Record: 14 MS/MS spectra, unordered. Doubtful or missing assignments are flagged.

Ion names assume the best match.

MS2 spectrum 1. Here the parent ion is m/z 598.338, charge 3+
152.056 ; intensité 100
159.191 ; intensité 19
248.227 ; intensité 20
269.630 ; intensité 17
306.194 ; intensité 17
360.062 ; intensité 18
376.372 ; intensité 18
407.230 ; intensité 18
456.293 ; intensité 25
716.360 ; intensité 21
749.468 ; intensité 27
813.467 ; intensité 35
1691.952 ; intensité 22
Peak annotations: 407.230 [y7++]; 456.293 [y4+]; 749.468 [y7-CH4SO+]; 813.467 [y7+]
Possible sequences:
1) LREPELLEPLM[Oxidation]PAIR (60%)

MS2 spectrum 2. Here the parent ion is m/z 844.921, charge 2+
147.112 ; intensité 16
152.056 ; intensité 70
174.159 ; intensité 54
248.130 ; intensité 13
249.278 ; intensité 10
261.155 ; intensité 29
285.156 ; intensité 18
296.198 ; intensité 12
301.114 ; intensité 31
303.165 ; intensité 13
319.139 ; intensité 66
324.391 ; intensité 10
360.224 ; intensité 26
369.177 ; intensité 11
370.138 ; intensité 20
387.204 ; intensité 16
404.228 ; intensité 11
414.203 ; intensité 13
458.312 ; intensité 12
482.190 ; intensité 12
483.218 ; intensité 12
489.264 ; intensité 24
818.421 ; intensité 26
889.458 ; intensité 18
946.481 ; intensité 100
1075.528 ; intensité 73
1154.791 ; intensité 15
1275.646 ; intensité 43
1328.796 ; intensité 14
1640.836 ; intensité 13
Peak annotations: 147.112 [y1+]; 261.155 [y2+]; 818.421 [y7+]; 946.481 [y9+]; 1075.528 [y10+]
Possible sequences:
1) TLRGADEAGLSGWNNK (90%)
Residues the ladder does not order: T1-D6, A8-G9, L10-N14

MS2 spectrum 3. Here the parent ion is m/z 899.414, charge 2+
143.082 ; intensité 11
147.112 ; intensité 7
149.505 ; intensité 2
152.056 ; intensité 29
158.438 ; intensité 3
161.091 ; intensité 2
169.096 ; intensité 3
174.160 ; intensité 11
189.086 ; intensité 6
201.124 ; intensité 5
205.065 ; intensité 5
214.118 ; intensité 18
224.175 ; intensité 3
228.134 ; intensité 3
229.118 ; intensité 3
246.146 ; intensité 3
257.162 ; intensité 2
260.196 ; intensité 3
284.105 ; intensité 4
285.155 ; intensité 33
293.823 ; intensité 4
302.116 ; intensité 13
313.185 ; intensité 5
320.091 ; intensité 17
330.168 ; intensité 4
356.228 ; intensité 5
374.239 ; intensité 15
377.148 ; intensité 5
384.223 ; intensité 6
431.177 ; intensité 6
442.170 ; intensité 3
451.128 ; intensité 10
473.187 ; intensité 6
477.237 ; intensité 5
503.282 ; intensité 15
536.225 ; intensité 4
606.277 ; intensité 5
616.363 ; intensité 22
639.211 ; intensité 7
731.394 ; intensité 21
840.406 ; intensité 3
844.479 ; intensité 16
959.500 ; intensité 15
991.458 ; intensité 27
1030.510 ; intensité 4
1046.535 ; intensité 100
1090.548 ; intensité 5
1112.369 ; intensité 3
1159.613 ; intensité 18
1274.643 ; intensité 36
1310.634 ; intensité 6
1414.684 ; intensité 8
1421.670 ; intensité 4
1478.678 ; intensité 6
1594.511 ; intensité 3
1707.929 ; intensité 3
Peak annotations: 147.112 [y1+]; 161.091 [a2+]; 189.086 [b2+]; 201.124 [int(IS)]; 205.065 [int(GM[Oxidation])]; 228.134 [int(NI)]; 229.118 [int(DI)]; 260.196 [y2+]; 302.116 [b3-H2O+]; 320.091 [int(GM[Oxidation]D)]; 356.228 [y3-H2O+]; 374.239 [y3+]; 377.148 [b4+]; 431.177 [int(DISD)]; 451.128 [int(MGM[Oxidation]D)]; 503.282 [y4+]; 616.363 [y5+]; 639.211 [b6+]; 731.394 [y6+]; 844.479 [y7+]; 959.500 [y8+]; 1046.535 [y9+]; 1159.613 [y10+]; 1274.643 [y11+]; 1421.670 [y12+]; 1478.678 [y13+]
Possible sequences:
1) TSMGM[Oxidation]DISDLDLENIK (99%)
Residues the ladder does not order: T1-S2

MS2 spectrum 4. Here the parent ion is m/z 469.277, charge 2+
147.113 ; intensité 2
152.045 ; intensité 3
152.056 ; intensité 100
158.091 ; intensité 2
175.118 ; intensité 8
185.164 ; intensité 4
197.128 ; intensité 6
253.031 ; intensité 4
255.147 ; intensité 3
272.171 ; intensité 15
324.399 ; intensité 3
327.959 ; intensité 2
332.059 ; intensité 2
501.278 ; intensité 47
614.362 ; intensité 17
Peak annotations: 158.091 [y1-NH3+]; 175.118 [y1+]; 197.128 [a2+]; 255.147 [y2-NH3+]; 272.171 [y2+]; 501.278 [y4+]; 614.362 [y5+]
Possible sequences:
1) [Gln->pyro-Glu]-QIVITQPR (99%)
Residues the ladder does not order: Q1-V3, T5-Q6

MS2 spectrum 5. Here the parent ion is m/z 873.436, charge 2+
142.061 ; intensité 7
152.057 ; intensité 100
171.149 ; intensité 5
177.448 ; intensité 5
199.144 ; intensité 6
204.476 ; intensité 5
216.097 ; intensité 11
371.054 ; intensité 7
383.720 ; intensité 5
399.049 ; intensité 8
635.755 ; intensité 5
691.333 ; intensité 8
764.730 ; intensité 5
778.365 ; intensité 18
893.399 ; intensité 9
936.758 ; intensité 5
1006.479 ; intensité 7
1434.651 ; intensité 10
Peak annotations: 171.149 [a2+]; 199.144 [b2+]; 691.333 [y7+]; 778.365 [y8+]; 893.399 [y9+]; 1006.479 [y10+]; 1434.651 [y15+]
Possible sequences:
1) VVIGGDQALDSPSGSTSR (90%)
Residues the ladder does not order: G4-A8, P12-R18

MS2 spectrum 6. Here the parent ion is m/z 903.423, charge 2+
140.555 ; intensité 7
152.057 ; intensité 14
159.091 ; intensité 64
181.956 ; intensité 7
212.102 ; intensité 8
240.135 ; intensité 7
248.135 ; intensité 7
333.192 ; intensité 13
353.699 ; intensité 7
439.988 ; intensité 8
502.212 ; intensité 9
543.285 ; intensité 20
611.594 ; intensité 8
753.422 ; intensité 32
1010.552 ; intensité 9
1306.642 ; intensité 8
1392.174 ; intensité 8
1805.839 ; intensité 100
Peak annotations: 159.091 [imm W]; 240.135 [b2-H2O+]; 333.192 [y2+]; 502.212 [b4+]; 1805.839 [precursor+]
Possible sequences:
1) KEEDIEDIWEWWK (60%)

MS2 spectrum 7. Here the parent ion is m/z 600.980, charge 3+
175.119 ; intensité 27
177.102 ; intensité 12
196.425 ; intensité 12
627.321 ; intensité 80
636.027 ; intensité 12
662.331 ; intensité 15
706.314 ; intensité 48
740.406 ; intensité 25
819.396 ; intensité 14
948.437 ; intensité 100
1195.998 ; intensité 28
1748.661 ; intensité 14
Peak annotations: 175.119 [y1+]; 177.102 [b3-H2O++]; 627.321 [y5+]; 706.314 [b6+]; 740.406 [y6+]; 819.396 [b7+]; 948.437 [b8+]
Possible sequences:
1) RVDDGYLEIISLHDR (90%)
Residues the ladder does not order: R1-Y6, S11-D14

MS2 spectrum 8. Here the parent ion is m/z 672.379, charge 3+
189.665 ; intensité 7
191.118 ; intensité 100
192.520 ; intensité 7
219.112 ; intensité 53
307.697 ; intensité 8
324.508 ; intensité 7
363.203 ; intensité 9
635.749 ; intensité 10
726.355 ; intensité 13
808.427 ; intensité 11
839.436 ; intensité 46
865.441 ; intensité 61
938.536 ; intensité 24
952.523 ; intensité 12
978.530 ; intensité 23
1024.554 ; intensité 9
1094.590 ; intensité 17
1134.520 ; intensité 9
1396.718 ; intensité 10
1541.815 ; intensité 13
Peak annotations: 808.427 [y7+]; 865.441 [y8+]; 938.536 [b9+]; 978.530 [y9+]
Possible sequences:
1) VPTLPPVSFVIGGQEFSLK (60%)

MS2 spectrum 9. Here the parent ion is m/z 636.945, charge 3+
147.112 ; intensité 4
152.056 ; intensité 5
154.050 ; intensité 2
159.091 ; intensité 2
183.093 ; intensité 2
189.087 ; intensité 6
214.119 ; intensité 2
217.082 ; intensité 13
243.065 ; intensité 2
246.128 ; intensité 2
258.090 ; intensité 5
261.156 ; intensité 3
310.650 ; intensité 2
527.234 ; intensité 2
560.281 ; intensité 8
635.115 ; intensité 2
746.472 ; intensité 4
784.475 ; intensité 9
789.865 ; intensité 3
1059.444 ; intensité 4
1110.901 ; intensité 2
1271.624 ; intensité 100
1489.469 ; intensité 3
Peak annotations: 147.112 [y1+]; 159.091 [imm W]; 189.087 [a2+]; 217.082 [b2+]; 261.156 [y2+]; 789.865 [y13++]
Possible sequences:
1) SENPC[Carbamidomethyl]LSDFSWTSHNK (90%)
Residues the ladder does not order: S1-E2, P4-H14

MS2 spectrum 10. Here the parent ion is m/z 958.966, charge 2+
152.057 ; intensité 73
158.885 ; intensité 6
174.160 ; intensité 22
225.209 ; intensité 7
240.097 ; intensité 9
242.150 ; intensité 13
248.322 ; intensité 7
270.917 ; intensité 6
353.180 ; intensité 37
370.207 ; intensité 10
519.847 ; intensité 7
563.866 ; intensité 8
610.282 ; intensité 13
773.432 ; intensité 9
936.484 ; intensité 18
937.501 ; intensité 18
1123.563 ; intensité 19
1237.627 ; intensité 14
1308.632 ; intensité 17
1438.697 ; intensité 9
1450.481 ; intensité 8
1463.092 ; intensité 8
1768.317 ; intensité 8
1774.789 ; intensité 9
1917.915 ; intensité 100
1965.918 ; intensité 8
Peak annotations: 240.097 [b2+]; 353.180 [b3+]; 610.282 [b5+]; 773.432 [y7+]; 936.484 [y8+]
Possible sequences:
1) [Gln->pyro-Glu]-QQLQEANWYANERVGK (90%)
Residues the ladder does not order: Q1-Q2, Q4-E5, A6-W8, A10-K16

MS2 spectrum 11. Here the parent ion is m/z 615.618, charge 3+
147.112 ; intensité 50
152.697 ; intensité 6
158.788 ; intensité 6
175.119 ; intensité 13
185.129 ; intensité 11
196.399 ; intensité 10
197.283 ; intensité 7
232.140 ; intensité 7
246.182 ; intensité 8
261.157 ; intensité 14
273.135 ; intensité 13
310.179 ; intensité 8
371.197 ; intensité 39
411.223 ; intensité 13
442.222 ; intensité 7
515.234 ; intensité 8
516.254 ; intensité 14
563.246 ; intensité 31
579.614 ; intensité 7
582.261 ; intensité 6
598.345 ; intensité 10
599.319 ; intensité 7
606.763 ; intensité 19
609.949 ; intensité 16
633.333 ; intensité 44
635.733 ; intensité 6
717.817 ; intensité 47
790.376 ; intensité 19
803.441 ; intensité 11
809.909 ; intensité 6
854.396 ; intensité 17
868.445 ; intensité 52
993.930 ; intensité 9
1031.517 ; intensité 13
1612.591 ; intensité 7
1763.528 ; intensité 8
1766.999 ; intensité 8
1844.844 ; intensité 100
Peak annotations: 147.112 [y1+]; 273.135 [a2+]; 310.179 [y2+]; 411.223 [y3+]; 516.254 [b8++]; 609.949 [precursor-NH3+++]; 717.817 [b11++]; 854.396 [y13++]; 868.445 [b7+]; 1031.517 [b8+]; 1844.844 [precursor+]
Possible sequences:
1) HYRPTVNYC[Carbamidomethyl]QDTYK (90%)
Residues the ladder does not order: Y2-N7, C9-D11

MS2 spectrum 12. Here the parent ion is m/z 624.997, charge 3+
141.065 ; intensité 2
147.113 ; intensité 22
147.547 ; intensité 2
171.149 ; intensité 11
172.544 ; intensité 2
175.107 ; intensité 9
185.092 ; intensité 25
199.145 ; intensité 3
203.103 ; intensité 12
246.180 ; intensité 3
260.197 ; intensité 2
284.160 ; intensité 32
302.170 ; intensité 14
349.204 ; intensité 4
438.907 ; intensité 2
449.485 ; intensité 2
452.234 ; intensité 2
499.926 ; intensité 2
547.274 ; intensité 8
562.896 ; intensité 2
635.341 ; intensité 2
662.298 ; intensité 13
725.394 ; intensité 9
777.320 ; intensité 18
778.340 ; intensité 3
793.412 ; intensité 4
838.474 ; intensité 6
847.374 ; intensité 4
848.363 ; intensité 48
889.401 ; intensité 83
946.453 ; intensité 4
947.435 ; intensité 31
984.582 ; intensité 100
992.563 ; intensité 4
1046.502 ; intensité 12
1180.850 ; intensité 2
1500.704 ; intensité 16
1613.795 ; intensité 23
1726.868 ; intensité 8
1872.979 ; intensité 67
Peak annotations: 147.113 [y1+]; 260.197 [y2+]; 889.401 [b8+]; 984.582 [y9+]; 1500.704 [b14+]; 1613.795 [b15+]; 1726.868 [b16+]; 1872.979 [precursor+]
Possible sequences:
1) RETQTSADPGRETALLK (90%)
Residues the ladder does not order: R1-D8, P9-A14

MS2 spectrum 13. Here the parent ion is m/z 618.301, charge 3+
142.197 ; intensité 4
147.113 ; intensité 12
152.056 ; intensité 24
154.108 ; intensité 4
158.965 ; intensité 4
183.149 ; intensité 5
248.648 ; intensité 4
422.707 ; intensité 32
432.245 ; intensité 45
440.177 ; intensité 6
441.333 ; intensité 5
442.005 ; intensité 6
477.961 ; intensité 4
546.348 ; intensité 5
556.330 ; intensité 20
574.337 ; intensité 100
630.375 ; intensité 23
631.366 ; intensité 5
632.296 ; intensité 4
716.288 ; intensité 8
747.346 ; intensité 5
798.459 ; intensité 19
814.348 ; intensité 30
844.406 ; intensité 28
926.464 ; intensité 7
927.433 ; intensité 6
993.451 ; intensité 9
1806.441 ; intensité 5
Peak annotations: 147.113 [y1+]; 432.245 [y4+]; 814.348 [b8+]; 926.464 [y8+]; 927.433 [b9+]
Possible sequences:
1) GFDHSGNVIFM[Oxidation]SIPTSK (90%)
Residues the ladder does not order: G1-V8, F10-I13, P14-S16

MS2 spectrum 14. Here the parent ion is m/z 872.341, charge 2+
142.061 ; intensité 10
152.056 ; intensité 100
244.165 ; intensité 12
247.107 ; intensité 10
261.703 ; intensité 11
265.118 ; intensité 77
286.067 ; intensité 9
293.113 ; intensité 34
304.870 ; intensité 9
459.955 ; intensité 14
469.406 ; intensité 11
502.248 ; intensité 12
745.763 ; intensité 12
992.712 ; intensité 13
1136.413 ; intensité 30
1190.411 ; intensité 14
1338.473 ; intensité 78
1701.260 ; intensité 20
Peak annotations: 244.165 [y2+]; 265.118 [a2+]; 293.113 [b2+]; 502.248 [y4+]; 1136.413 [y10+]; 1338.473 [y12+]
Possible sequences:
1) EYISDSDDSDDEEPK (90%)
Residues the ladder does not order: E1-Y2, S4-D5, S6-D11, P14-K15

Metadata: Species sampled: Caenorhabditis elegans. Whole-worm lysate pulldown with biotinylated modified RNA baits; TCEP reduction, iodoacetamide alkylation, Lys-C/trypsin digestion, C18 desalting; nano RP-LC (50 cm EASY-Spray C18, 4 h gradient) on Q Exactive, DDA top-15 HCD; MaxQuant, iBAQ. Proteins were digested with trypsin. The spectra were recorded on Q Exactive. Fragments with a clear isotope pattern were recalculated as singly charged ions.